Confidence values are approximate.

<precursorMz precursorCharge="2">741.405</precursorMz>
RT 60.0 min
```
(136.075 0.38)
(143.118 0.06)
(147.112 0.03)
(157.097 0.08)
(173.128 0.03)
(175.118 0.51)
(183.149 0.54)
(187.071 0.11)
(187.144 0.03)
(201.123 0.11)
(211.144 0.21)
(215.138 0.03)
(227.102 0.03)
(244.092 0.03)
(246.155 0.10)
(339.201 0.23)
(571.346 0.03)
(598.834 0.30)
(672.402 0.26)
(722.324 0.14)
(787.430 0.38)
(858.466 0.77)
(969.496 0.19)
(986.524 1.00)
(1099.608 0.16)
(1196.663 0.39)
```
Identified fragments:
mz,ion
157.097,b2+
175.118,y1+
183.149,int PI-CO
187.071,int GE
211.144,int PI
227.102,int EP
246.155,y2+
339.201,int PIQ
598.834,y11++
672.402,y6+
787.430,y7+
858.466,y8+
969.496,y9-NH3+
986.524,y9+
1099.608,y10+
1196.663,y11+
Sequence: VGEPIQAN[Deamidated]AELIAR (almost certain)
Modified residues: deamidation on N8 | Chemical formula: C64H108N18O22 | Calculated mass: 1480.7886 Da | Intensity explained: 86% | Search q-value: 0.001

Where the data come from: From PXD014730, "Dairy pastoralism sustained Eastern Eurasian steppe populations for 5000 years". Recorded for this sample: organism: Homo sapiens (ancient); material: dental calculus; extract: demineralized, SP3 protein extraction. Enzyme used for proteolysis: trypsin. Instrument of acquisition: Q Exactive.